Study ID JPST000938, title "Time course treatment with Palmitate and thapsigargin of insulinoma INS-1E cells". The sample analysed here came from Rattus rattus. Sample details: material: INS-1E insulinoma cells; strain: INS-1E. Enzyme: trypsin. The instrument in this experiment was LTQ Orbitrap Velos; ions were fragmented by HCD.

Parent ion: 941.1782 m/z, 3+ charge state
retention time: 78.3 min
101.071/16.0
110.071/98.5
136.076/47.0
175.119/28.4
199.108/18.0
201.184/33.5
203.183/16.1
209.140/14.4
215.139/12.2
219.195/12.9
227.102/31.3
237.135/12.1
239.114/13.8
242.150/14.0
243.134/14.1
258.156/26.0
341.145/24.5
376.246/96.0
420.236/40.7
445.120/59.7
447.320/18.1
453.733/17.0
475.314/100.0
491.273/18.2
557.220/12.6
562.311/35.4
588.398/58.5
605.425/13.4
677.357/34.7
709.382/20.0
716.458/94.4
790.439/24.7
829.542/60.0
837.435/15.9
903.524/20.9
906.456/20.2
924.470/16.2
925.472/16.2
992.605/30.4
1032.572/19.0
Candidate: [+304.2054]-AVLQLYPENSEQLELITTQATR
Posterior probability: 99%
Alternatives: none found
Modified residues: an iTRAQ 8-plex tag on the N-terminus
Elemental formula: C117[13C]7H205N32[15N]O41
Precursor error: -1.7 ppm
Explained intensity: 64%
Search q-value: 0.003
Order not shown by the fragments: P7-L13, T17-T21
Peaks accounted for: 101.071 = Q immonium | 136.076 = Y immonium | 175.119 = y1 | 199.108 = internal PE-28 | 215.139 = internal IT | 227.102 = internal PE | 242.150 = internal LQ | 243.134 = internal LE | 258.156 = y2-18 | 341.145 = internal PEN | 376.246 = b1 | 447.320 = a2 | 475.314 = b2 | 557.220 = internal PENSE | 588.398 = b3 | 677.357 = y6 | 716.458 = b4 | 790.439 = y7 | 829.542 = b5 | 903.524 = y8 | 906.456 = y16-18(2+) | 992.605 = b6 | 1032.572 = y9
Probable co-eluting peptide: [+304.2054]-DAAFQSVLTHVC[+57.0215]LD [z=2] - 491.273 = b2 | 562.311 = b3 | 709.382 = b4 | 837.435 = b5 | 924.470 = b6